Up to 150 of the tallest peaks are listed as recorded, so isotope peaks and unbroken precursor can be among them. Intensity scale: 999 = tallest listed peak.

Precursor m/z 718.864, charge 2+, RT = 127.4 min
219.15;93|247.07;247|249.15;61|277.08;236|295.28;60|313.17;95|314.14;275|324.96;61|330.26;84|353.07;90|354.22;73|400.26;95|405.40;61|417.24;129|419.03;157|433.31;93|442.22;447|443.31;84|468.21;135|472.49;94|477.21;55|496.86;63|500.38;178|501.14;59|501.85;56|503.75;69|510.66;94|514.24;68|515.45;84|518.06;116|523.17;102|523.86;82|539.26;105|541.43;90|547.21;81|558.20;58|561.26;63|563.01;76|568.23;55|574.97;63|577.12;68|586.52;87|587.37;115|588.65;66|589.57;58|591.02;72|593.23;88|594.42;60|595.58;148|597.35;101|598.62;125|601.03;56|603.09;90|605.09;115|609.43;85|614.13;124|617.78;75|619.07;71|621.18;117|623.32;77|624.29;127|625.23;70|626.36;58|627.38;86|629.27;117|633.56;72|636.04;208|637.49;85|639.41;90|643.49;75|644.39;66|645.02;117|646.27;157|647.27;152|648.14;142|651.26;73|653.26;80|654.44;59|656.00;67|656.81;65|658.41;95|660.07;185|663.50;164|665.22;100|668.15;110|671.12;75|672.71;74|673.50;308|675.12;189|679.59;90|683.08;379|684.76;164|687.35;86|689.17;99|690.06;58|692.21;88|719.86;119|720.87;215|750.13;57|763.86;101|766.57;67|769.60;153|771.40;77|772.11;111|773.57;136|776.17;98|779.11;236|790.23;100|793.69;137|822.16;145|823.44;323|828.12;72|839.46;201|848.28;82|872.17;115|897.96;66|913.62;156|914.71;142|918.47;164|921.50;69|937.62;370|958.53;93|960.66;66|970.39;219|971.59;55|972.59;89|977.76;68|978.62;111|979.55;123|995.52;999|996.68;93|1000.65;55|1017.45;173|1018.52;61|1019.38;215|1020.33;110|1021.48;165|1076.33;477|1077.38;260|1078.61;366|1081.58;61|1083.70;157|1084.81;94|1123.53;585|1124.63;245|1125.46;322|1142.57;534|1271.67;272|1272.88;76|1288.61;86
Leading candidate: TIVWNGPAGVFEF
Certainty: secure
Cleavages seen: 7 of 12
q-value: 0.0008
Protein match: Phosphoglycerate kinase (pgk1, O60101)
Neutral mass: 1435.713 Da
Residues the ladder does not order: T1-V3, G6-A8, G9-V10
Peaks accounted for: 295.28 y(2); 442.22 y(3); 823.44 y(8); 937.62 y(9); 1123.53 y(10); 314.14 b(3); 500.38 b(4); 839.46 b(8); 995.52 b(10); 1142.57 b(11); 1271.67 b(12); 277.08 y(2)-H2O; 651.26 y(6)-H2O; 597.35 b(5)-NH3; 443.31 y(3) M+1; 996.68 b(10) M+1

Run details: Sample origin: Schizosaccharomyces pombe OY26. Peptides were generated by digestion with Asp-N. Fragment spectra were generated by CID and measured on LTQ Orbitrap Elite. The fragment scans are low resolution (about ±0.5 m/z).